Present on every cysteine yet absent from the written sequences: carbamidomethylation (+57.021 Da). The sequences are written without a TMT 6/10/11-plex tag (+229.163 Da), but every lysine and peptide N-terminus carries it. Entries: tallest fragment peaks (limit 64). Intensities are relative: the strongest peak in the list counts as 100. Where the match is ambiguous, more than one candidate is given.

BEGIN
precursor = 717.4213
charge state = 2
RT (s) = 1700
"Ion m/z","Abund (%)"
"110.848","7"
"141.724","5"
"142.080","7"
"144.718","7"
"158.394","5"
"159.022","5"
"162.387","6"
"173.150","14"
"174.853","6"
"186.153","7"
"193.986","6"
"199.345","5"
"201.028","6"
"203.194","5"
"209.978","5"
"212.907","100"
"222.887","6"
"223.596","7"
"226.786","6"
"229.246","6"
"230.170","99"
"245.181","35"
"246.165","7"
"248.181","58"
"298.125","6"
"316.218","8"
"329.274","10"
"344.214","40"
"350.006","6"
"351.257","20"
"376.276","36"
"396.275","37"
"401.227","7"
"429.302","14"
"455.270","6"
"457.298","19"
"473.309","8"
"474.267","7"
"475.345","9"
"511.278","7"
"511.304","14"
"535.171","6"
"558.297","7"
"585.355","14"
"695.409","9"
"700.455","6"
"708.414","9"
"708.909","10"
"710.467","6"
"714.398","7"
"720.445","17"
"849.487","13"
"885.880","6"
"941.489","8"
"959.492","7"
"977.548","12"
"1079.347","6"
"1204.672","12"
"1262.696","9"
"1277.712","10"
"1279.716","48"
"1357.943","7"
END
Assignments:
376.276 y1 +K
475.345 y2 +V
720.445 y5 +GST
849.487 y6 +E
977.548 y7 +Q
344.214 b1 +N
457.298 b2 +I
585.355 b3 +Q
714.398 b4 +E
959.492 b7 +GST
941.489 b7-H2O
316.218 a1
429.302 a2
708.414 parent-H2O²⁺
708.909 parent-NH3²⁺
230.170 cleaved tag
Proposed sequence: NIQEGSTVK (99%)
Mods: only the fixed ones
Calculated mass: 1432.8291 Da
Share of listed intensity explained: 36%
Backbone bonds with an ion: 6 of 8
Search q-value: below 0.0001
Stretches of unproven order: G5-T7

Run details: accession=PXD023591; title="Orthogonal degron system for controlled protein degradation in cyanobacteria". Source organism: Synechococcus elongatus PCC 7942 = FACHB-805. Sample details: strain: PCC 7942; method: TMT labelling, nanoLC-MS/MS Q Exactive HF-X, HCD DDA; mixed conditions: uninduced, 2 h induced, 4 h induced degron system (3 replicates each). Digestion: trypsin.